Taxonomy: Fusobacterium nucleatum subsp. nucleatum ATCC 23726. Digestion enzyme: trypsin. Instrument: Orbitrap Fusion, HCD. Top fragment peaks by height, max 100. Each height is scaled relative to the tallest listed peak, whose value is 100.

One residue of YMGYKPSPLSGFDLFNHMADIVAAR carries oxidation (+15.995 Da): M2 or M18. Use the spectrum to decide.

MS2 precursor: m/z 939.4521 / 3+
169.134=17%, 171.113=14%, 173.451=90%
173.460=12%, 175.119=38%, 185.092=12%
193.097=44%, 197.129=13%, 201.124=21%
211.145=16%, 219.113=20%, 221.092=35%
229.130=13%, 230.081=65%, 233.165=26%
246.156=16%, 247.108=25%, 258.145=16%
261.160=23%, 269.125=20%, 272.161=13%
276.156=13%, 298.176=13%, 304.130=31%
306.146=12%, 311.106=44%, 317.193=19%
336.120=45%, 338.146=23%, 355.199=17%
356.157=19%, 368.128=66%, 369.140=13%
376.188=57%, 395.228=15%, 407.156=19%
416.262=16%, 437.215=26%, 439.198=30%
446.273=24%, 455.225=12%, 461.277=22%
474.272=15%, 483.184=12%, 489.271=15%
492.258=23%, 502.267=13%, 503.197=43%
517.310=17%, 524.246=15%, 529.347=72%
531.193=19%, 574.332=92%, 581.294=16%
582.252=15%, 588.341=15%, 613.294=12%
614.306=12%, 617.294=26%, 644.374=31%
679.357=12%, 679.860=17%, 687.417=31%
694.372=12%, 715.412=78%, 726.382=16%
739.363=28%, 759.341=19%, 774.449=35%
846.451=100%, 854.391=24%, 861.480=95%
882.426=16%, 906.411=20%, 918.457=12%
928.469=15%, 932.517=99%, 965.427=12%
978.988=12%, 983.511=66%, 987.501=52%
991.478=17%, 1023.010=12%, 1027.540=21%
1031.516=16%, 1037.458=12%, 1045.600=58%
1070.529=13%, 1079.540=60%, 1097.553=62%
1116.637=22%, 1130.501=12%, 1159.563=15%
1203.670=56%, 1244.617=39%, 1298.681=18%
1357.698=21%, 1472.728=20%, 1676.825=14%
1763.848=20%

Result: site M2, YM(ox)GYKPSPLSGFDLFNHMADIVAAR. Ion evidence (b3 at 368.128, y8 at 846.451 and y9 at 983.511) fits M2, not M18.

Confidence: highly likely
Assignments:
846.45 → y8
715.41 → y7
529.35 → y5
368.13 → b3
983.51 → y9
1097.55 → y10
1079.54 → y20^2
987.50 → y18^2
311.11 → b2
503.20 → a4
1244.62 → y11
175.12 → y1
644.37 → y6
304.13 → b3-64
617.29 → int. PLSGFD
247.11 → b2-64
492.26 → y9^2
1357.70 → y12
1763.85 → y16
1472.73 → y13
531.19 → b4
407.16 → int. SGFD
317.19 → y3
679.86 → y12^2 isotope
355.20 → int. PLSG
882.43 → y16^2
246.16 → y2
416.26 → y4
258.15 → int. LSG
395.23 → int. PSPL
1676.83 → y15
229.13 → y2-17
298.18 → int. SPL
1070.53 → y20-18^2
502.27 → int. PLSGF
679.36 → y12^2
978.99 → y18-17^2
614.31 → y11-17^2
Another precursor seems to contribute: FLDIVDSNSPAPGGGSVSALASSLGASLAR, charge 3, m/z 939.49; its peaks: b2 261.16, b3 376.19, y4 446.27, b4 489.27, y5 517.31, y6 574.33, b5 588.34, y7 687.42, y8 774.45, y9 861.48, y10 932.52, b9 991.48, y11 1045.60, y12 1116.64, b11 1159.56, y13 1203.67